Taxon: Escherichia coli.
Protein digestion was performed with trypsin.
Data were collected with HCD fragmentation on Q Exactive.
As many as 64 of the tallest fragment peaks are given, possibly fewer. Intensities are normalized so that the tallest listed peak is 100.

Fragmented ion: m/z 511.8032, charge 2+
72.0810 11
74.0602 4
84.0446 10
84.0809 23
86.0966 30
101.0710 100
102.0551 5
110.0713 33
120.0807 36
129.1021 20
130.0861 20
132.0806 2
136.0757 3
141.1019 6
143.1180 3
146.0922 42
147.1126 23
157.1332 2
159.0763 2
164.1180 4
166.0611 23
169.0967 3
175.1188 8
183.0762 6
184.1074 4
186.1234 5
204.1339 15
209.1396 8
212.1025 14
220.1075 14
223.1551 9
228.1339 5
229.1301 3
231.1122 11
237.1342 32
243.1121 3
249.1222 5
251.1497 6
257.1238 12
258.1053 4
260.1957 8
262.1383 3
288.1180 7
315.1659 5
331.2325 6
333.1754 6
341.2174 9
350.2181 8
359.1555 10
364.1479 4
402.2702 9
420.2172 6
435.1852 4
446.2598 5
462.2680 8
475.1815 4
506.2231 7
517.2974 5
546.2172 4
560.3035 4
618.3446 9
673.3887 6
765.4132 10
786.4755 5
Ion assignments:
y1	147.1126
y2	333.1754
y3	446.2598
y4	560.3035
y5	673.3887
y6	786.4755
y7 2+	462.2680
b2	237.1342
b3	350.2181
y1-H2O	129.1021
y1-NH3	130.0861
y2-H2O	315.1659
a2	209.1396
int IIN	341.2174
V immonium	72.0810
K-NH3 immonium	84.0809
L/I immonium	86.0966
H immonium	110.0713
Best candidate: VHIINLE[Carbamidomethyl]K, probability 75%
Precursor neutral mass: 1021.592 Da